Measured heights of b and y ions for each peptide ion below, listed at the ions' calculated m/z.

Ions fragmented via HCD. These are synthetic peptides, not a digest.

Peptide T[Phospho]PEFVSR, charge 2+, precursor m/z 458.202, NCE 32
175.119 9 <y(1)>
262.151 11 <y(2)>
361.219 17 <y(3)>
367.695 35 <y(6)^2>
508.288 100 <y(4)>
637.330 47 <y(5)>
734.383 60 <y(6)>

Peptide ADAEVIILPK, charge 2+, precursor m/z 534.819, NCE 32
147.113 9 <y(1)>
187.071 56 <b(2)>
244.166 100 <y(2)>
258.108 27 <b(3)>
341.747 2 <y(6)^2>
357.250 40 <y(3)>
387.151 19 <b(4)>
470.334 23 <y(4)>
486.219 11 <b(5)>
583.418 48 <y(5)>
599.304 9 <b(6)>
682.486 61 <y(6)>
712.388 3 <b(7)>
811.529 25 <y(7)>
882.566 26 <y(8)>
997.593 6 <y(9)>

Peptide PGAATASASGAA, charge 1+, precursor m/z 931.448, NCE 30
226.119 42 <b(3)>
297.156 100 <b(4)>
398.203 40 <b(5)>
469.241 60 <b(6)>
556.273 44 <b(7)>
627.310 20 <b(8)>
714.342 23 <b(9)>
771.363 30 <b(10)>
842.400 53 <b(11)>

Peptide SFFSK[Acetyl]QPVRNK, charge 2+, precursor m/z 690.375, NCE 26
147.113 6 <y(1)>
235.108 37 <b(2)>
261.156 11 <y(2)>
382.176 17 <b(3)>
417.257 25 <y(3)>
456.275 3 <y(7)^2>
469.208 6 <b(4)>
499.791 27 <y(8)^2>
516.325 3 <y(4)>
560.301 2 <b(9)^2>
573.325 87 <y(9)^2>
613.378 100 <y(5)>
617.322 1 <b(10)^2>
639.314 10 <b(5)>
646.859 11 <y(10)^2>
741.437 46 <y(6)>
767.372 13 <b(6)>
864.425 3 <b(7)>
911.542 21 <y(7)>
963.493 5 <b(8)>
998.574 42 <y(8)>
1119.595 12 <b(9)>
1145.643 26 <y(9)>
1233.637 7 <b(10)>